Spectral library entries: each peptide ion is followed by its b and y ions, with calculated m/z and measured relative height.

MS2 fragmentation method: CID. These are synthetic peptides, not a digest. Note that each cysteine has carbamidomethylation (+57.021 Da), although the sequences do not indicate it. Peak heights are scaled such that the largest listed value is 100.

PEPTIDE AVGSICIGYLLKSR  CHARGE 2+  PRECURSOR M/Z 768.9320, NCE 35
mz 262.151 I 8 label y2
mz 315.166 I 4 label b4
mz 390.246 I 16 label y3
mz 418.753 I 1 label y7(2+)
mz 428.250 I 2 label b5
mz 475.295 I 2 label y8(2+)
mz 503.330 I 20 label y4
mz 555.310 I 14 label y9(2+)
mz 588.281 I 3 label b6
mz 611.852 I 10 label y10(2+)
mz 616.414 I 20 label y5
mz 638.360 I 2 label b12(2+)
mz 655.368 I 17 label y11(2+)
mz 683.879 I 53 label y12(2+)
mz 701.365 I 5 label b7
mz 733.413 I 13 label y13(2+)
mz 758.387 I 2 label b8
mz 779.477 I 15 label y6
mz 836.499 I 100 label y7
mz 921.450 I 2 label b9
mz 949.583 I 39 label y8
mz 1034.534 I 4 label b10
mz 1109.614 I 78 label y9
mz 1147.618 I 4 label b11
mz 1222.698 I 13 label y10
mz 1275.713 I 2 label b12
mz 1309.730 I 2 label y11
mz 1362.745 I 3 label b13
mz 1366.751 I 11 label y12

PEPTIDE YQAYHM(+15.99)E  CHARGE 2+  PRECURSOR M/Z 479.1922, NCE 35
mz 292.129 I 46 label b2
mz 295.096 I 3 label y2
mz 363.166 I 10 label b3
mz 397.661 I 7 label y6(2+)
mz 405.666 I 3 label b6(2+)
mz 432.155 I 8 label y3
mz 526.230 I 2 label b4
mz 595.218 I 16 label y4
mz 663.289 I 2 label b5
mz 666.255 I 100 label y5
mz 794.314 I 3 label y6

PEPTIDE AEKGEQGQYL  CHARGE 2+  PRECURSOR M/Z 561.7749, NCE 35
mz 201.087 I 5 label b2
mz 258.127 I 1 label b5(2+)
mz 295.165 I 91 label y2
mz 329.182 I 5 label b3
mz 350.667 I 1 label b7(2+)
mz 386.203 I 3 label b4
mz 414.696 I 5 label b8(2+)
mz 423.224 I 6 label y3
mz 461.735 I 6 label y8(2+)
mz 480.245 I 29 label y4
mz 496.228 I 70 label b9(2+)
mz 515.246 I 30 label b5
mz 526.256 I 5 label y9(2+)
mz 608.304 I 23 label y5
mz 643.305 I 57 label b6
mz 700.326 I 6 label b7
mz 737.346 I 2 label y6
mz 794.368 I 20 label y7
mz 828.385 I 100 label b8
mz 922.463 I 24 label y8
mz 991.448 I 12 label b9

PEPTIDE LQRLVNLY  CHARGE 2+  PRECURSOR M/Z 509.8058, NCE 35
mz 182.081 I 15 label y1
mz 242.150 I 7 label b2
mz 295.165 I 27 label y2
mz 305.705 I 1 label b5(2+)
mz 362.727 I 27 label b6(2+)
mz 398.251 I 22 label b3
mz 409.208 I 20 label y3
mz 419.269 I 100 label b7(2+)
mz 453.264 I 2 label y7(2+)
mz 511.335 I 2 label b4
mz 610.404 I 86 label b5
mz 621.361 I 6 label y5
mz 724.446 I 66 label b6
mz 777.462 I 21 label y6
mz 837.531 I 65 label b7
mz 905.520 I 2 label y7

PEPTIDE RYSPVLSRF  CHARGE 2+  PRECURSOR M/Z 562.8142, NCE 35
mz 166.086 I 3 label y1
mz 261.655 I 3 label y4(2+)
mz 320.172 I 4 label b2
mz 322.187 I 3 label y2
mz 358.708 I 3 label b6(2+)
mz 359.716 I 3 label y6(2+)
mz 402.224 I 1 label b7(2+)
mz 407.204 I 7 label b3
mz 409.219 I 3 label y3
mz 480.275 I 100 label b8(2+)
mz 484.764 I 3 label y8(2+)
mz 504.257 I 3 label b4
mz 522.303 I 9 label y4
mz 603.325 I 28 label b5
mz 716.409 I 29 label b6
mz 718.425 I 12 label y6
mz 803.441 I 16 label b7
mz 805.457 I 18 label y7
mz 959.542 I 4 label b8
mz 968.520 I 22 label y8